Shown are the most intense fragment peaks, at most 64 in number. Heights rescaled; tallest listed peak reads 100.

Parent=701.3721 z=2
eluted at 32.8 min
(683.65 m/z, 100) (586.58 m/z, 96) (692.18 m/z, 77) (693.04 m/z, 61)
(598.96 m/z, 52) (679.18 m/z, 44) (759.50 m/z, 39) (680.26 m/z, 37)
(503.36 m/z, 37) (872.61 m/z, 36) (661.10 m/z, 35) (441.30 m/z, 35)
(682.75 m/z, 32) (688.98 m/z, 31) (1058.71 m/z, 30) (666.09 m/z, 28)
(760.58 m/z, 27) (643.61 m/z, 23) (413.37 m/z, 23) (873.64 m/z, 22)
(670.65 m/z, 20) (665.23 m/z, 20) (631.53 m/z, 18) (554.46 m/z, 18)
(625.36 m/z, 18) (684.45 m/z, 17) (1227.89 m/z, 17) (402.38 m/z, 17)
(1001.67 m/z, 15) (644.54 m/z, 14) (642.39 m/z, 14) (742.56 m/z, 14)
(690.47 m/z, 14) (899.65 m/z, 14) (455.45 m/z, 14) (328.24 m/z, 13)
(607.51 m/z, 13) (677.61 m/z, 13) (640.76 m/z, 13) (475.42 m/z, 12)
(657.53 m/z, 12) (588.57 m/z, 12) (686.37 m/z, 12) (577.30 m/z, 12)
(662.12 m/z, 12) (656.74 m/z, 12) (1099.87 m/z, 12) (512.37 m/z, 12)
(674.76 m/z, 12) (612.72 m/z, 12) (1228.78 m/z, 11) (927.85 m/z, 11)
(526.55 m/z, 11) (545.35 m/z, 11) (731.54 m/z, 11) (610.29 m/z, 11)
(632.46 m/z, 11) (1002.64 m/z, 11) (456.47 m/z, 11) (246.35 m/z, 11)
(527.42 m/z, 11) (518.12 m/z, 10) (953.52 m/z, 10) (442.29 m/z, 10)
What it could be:
1. TELGELQQTVQR (99%)
Modified residues: none; Molecular formula: C58H100N18O22; Calculated mass: 1400.7260 Da; Precursor mass error: +2.6 ppm; Intensity explained: 31%; Bond coverage: 8 of 11; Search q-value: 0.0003; Source protein: Nuclear mitotic apparatus protein 1 (NUMA1, A0A8I3N6X9); Location: 1077-1088; Taxon: Canis lupus
Explained peaks: y3+ (402.38), y4+ (503.36), b5-H2O+ (512.37), y10++ (586.58), b6-H2O+ (625.36), y5+ (631.53), prec-H2O++ (692.18), y6+ (759.50), y7+ (872.61), y7+ iso1 (873.64), b8+ (899.65), y8+ (1001.67), y8+ iso1 (1002.64), y9+ (1058.71)

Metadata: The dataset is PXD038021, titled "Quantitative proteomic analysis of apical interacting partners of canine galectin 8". Sample organism: Canis lupus familiaris. Sample details: treatment: GST-galectin 8 pull-down; extract: apical biotinylation and two-step affinity purification. Cleaved with trypsin. MS/MS on LTQ Orbitrap Elite, fragmentation by CID. MS2 resolution: low (0.5 m/z tolerance).